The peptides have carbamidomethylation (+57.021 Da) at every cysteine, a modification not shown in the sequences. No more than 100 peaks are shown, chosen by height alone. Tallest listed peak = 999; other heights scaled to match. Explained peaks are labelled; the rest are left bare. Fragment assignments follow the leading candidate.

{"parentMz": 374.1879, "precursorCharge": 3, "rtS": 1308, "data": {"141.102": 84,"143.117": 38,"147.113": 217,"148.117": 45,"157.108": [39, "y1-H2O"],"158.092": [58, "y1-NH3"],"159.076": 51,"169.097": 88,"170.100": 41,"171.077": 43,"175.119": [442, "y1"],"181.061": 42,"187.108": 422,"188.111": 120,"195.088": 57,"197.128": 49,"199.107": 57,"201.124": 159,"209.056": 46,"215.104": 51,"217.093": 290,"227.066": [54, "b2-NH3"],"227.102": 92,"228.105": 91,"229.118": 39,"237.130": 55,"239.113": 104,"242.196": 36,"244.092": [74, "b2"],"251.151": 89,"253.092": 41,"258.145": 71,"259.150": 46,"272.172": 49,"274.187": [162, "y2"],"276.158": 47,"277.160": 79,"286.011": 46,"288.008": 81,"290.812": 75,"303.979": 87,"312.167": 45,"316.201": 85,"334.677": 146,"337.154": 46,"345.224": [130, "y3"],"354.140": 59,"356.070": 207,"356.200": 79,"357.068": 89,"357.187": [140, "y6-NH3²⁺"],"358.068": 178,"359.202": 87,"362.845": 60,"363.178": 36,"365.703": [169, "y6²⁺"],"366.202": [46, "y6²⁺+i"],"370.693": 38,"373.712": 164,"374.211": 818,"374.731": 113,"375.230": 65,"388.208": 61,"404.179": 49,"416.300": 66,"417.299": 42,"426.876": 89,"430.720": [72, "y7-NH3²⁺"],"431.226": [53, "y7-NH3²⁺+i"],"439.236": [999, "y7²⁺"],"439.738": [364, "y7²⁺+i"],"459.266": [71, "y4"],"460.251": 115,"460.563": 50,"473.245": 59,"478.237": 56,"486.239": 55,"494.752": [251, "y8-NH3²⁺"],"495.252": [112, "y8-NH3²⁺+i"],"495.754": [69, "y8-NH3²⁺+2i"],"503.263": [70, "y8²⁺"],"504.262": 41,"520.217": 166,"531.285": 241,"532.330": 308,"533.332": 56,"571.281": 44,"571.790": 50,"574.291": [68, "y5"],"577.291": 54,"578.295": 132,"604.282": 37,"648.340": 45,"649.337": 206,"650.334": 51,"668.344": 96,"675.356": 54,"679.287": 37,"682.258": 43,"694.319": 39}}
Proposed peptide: DQFRDNAVR
Estimated confidence: secure
Modifications: none
Chemical formula: C46H73N17O16
Calculated mass: 1119.5421 Da
Error: -0.2 ppm
Bond coverage: 8 of 8
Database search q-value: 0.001
Organism: Bos taurus
Precursor neutral mass: 1119.542 Da
Residues whose order the peaks leave open: none

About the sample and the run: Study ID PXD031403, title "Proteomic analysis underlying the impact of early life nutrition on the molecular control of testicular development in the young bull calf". Sample origin: Bos taurus. Recorded for this sample: material: testes parenchyma. The protease used was trypsin. MS2 spectra: HCD, acquired on Q Exactive.